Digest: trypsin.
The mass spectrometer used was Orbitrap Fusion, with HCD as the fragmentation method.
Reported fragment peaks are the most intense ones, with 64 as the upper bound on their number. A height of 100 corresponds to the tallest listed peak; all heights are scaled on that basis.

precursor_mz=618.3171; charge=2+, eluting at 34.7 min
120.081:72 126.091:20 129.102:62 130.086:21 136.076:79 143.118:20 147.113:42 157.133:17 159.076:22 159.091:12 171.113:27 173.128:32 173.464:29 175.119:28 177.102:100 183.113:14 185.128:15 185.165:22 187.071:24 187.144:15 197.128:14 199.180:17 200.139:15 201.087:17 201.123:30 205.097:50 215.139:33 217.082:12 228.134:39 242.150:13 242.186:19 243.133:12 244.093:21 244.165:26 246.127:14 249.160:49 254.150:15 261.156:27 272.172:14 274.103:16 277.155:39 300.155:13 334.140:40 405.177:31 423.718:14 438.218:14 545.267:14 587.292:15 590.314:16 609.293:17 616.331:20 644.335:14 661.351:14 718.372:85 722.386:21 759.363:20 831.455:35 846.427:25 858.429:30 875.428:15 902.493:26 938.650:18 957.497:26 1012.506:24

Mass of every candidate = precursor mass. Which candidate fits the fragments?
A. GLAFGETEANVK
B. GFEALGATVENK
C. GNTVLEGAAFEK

GFEALGATVENK, labeled B.

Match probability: 99%
Peak identities: 120.081 -> immonium F, 129.102 -> y(1)-H2O, 130.086 -> y(1)-NH3, 147.113 -> y(1), 177.102 -> a(2), 205.097 -> b(2), 242.150 -> ALG internal, 261.156 -> y(2), 334.140 -> b(3), 405.177 -> b(4), 590.314 -> y(5), 661.351 -> y(6), 718.372 -> y(7), 831.455 -> y(8), 846.427 -> b(9), 902.493 -> y(9)